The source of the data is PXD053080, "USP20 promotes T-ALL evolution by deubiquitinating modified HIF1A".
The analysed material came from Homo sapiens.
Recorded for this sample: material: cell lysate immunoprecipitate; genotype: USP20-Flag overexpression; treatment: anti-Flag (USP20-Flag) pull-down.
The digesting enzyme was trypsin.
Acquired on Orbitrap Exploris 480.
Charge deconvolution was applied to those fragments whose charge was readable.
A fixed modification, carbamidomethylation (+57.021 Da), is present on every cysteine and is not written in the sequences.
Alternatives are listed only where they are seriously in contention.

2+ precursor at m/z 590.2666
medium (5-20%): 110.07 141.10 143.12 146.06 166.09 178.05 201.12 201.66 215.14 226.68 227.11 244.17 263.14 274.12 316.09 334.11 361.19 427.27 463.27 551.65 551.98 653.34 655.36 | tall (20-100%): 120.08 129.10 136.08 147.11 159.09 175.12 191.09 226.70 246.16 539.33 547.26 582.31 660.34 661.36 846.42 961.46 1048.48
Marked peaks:
547.26 y4
246.16 y2
1048.48 y8
660.34 y5
846.42 y6
961.46 y7
159.09 Imm-W
191.09 a2
175.12 y1
334.11 b3
316.09 b3-H2O
361.19 y3
ID: MSDWIWDAR (near certain, 99%)
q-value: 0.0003
From protein: tRNA (34-2'-O)-methyltransferase regulator WDR6 (WDR6, Q9NNW5)
Protein positions: 115-123
Neutral mass: 1178.519 Da
Order taken from the database: none